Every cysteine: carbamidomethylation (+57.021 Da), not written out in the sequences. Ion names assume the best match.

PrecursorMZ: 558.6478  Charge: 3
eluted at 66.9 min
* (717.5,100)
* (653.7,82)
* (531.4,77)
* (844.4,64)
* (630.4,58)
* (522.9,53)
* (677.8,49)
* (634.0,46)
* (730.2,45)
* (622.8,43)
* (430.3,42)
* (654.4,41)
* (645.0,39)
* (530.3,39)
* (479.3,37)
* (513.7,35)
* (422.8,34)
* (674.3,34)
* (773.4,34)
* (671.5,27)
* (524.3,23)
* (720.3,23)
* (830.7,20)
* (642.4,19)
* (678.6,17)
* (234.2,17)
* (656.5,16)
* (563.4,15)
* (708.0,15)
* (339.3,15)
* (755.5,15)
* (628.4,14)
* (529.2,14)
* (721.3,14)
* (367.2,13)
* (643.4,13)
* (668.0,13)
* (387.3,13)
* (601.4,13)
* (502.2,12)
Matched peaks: y4 430.3; y5 531.4; y6 630.4; y7 717.5; y8 830.7; y12(2+) 601.4; b6 674.3; b7 773.4; b7(2+) 387.3; b8 844.4; b8(2+) 422.8; b9(2+) 479.3; b10(2+) 522.9; b12(2+) 622.8; b14(2+) 708.0; b11-H2O(2+) 563.4; b13-H2O(2+) 642.4; b15-H2O(2+) or b7-H2O 755.5
Proposed peptides: {"TQEDTVVALSVTGILK": 0.99}
Theoretical neutral mass: 1672.9247 Da | Precursor mass error: -1.9 ppm | Cleavages seen: 9 of 15 | Order not fixed by the main ion series: T1-D4, T5-V6, G13-I14, L15-K16

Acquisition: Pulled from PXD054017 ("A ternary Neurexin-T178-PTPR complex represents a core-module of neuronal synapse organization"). The study covers Mus musculus and Rattus norvegicus. Conditions of this sample: material: brain membrane fraction; genotype: NRX3 knockout; treatment: affinity purification with anti-NRX3; method: Orbitrap Elite, CID top10. Protease used: trypsin. Dissociation method: CID. Low-resolution MS/MS; allow 0.5 m/z on fragment masses.